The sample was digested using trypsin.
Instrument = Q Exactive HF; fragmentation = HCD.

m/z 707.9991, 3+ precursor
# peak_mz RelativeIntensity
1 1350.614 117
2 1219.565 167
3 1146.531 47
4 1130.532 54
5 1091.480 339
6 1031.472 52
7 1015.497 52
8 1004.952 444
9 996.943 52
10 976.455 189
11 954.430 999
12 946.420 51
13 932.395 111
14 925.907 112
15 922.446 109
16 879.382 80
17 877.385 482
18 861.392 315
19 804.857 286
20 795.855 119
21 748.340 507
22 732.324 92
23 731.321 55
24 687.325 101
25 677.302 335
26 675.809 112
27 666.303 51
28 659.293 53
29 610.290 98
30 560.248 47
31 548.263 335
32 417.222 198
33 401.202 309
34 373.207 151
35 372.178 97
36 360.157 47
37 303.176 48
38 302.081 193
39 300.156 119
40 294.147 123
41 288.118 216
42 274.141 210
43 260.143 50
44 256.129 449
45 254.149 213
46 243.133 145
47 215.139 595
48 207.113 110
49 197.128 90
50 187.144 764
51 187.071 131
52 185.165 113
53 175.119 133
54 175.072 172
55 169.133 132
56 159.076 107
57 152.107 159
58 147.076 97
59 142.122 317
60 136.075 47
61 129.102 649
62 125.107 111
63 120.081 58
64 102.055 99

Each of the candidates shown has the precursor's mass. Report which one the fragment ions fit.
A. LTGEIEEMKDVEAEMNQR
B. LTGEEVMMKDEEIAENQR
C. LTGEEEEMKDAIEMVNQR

Candidate A. Matched ions (b and y): 21 for A, 9 for B and 10 for C.

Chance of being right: 0.99
Peaks accounted for: imm. E at 102.055 | internal TG at 159.076 | y1 at 175.119 | internal GE at 187.071 | a2 at 187.144 | b2-H2O at 197.128 | b2 at 215.139 | internal EI at 243.133 | b3-H2O at 254.149 | internal MK at 260.143 | internal TGE at 288.118 | internal GEI at 300.156 | y2 at 303.176 | internal EIE at 372.178 | a4 at 373.207 | b4 at 401.202 | y3 at 417.222 | y4 at 548.263 | y10^2 at 610.290 | y5-H2O at 659.293 | y11^2 at 675.809 | y5 at 677.302 | y6-NH3 at 731.321 | y6 at 748.340 | y13-H2O^2 at 795.855 | y13^2 at 804.857 | y14^2 at 861.392 | y7 at 877.385 | y15^2 at 925.907 | y16^2 at 954.430 | y8 at 976.455 | y17^2 at 1004.952 | y9 at 1091.480 | b10 at 1146.531 | y10 at 1219.565 | y11 at 1350.614